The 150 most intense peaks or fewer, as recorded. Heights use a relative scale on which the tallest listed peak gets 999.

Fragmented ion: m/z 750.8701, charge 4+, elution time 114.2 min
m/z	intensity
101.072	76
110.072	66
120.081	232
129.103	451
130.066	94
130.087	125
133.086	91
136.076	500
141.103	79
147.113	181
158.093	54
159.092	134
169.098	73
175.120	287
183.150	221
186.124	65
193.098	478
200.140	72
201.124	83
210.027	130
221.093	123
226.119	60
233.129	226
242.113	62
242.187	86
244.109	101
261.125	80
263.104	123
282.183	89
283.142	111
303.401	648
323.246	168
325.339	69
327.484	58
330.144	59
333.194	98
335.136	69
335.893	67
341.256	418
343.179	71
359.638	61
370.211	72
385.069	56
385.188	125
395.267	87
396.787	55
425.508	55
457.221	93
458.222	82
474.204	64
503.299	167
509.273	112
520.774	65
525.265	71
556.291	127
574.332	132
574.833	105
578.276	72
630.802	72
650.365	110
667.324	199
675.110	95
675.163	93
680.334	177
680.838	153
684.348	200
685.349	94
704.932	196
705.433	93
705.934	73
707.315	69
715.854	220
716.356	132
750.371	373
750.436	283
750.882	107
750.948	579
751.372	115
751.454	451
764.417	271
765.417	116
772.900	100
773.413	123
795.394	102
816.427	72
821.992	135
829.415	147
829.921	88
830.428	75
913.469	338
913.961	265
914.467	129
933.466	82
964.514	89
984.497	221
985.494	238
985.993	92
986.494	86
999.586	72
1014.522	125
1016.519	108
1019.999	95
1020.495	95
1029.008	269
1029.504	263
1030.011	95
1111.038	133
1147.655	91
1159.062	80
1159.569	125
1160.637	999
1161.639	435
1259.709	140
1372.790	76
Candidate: WGVNVQPYSGSPANLAVYTGVC[+57.0215]RPHDR
Est. probability: 99%
PTMs: carbamidomethylation on C22 | Elemental formula: C132H198N40O39S | Bonds covered: 13 of 26 | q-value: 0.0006 | From protein: Serine hydroxymethyltransferase (Shmt, Q9W457) | Location: 166-192 | Organism: Drosophila melanogaster | Precursor neutral mass: 2999.451 Da | Order taken from the database: W1-G2, P7-Y8, G10-S11, P12-A13, N14-L15, Y18-D26
Interpreted peaks:
m/z 175.120: y1 +R
m/z 630.802: y10++
m/z 680.334: y11++ +V
m/z 715.854: y12++ +A
m/z 829.415: y14++ +NL
m/z 913.469: y16++ +PA
m/z 985.494: y18++ +GS
m/z 1029.008: y19++ +S
m/z 1159.062: y21++ +PY
m/z 244.109: b2 +WG
m/z 343.179: b3 +V
m/z 457.221: b4 +N
m/z 556.291: b5 +V
m/z 684.348: b6 +Q
m/z 158.093: y1-NH3
m/z 1019.999: y19-H2O++
m/z 667.324: b6-NH3
m/z 242.113: internal-GSP
m/z 283.142: internal-PAN
m/z 370.211: internal-GVNV
m/z 101.072: Q immonium
m/z 110.072: H immonium
m/z 136.076: Y immonium
m/z 159.092: W immonium
m/z 680.838: y11++ M+1
m/z 685.349: b6 M+1
m/z 716.356: y12++ M+1
m/z 829.921: y14++ M+1
m/z 830.428: y14++ M+2
m/z 985.993: y18++ M+1
m/z 986.494: y18++ M+2
m/z 1020.495: y19-H2O++ M+1
m/z 1029.504: y19++ M+1
m/z 1030.011: y19++ M+2
m/z 1159.569: y21++ M+1

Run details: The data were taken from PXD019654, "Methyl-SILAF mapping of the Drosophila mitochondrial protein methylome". Source species: Drosophila melanogaster. Peptides were generated by digestion with trypsin. Precursor fragmentation: HCD.